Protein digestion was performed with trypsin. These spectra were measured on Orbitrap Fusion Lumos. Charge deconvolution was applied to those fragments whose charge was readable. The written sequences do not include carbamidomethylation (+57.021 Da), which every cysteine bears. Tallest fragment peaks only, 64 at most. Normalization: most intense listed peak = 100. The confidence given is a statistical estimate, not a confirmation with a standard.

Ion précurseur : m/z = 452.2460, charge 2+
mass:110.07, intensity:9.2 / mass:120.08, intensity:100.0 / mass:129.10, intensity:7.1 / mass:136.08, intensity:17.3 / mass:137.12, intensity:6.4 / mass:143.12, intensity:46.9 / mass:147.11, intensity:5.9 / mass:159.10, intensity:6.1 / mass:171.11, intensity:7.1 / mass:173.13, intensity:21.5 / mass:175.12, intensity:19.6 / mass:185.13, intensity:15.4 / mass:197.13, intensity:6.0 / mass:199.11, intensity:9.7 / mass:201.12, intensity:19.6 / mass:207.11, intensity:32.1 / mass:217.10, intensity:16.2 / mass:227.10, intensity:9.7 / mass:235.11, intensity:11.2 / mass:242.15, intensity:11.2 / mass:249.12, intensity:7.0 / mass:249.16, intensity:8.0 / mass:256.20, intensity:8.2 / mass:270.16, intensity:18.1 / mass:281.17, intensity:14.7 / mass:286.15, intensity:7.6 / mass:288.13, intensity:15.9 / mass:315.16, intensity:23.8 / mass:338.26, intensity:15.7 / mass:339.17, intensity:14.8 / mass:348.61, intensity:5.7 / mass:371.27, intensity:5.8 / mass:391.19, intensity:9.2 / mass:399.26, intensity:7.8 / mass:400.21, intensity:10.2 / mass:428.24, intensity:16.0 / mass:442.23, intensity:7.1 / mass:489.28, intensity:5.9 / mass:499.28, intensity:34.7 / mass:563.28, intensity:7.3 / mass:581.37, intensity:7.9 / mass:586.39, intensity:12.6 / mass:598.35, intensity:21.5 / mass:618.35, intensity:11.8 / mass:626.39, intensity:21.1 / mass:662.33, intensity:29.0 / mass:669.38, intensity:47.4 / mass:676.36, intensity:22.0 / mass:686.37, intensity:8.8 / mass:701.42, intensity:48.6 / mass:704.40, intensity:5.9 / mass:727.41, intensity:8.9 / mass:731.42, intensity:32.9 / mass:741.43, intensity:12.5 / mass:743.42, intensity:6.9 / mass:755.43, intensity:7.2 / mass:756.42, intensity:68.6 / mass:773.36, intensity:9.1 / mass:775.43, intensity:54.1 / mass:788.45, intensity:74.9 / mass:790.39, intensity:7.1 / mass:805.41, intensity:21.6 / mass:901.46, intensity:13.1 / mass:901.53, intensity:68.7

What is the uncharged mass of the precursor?
Applying (m/z − 1.00728) × 2 yields 902.477 Da.

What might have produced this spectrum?
FSAVALCK(+8) - 0.99

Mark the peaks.
120.08 -> immonium F, 756.42 -> y7, 669.38 -> y6, 499.28 -> y4, 207.11 -> a2, 315.16 -> y2, 598.35 -> y5, 217.10 -> b2-H2O, 428.24 -> y3, 288.13 -> b3-H2O, 235.11 -> b2, 242.15 -> internal-AVA, 137.12 -> y1-H2O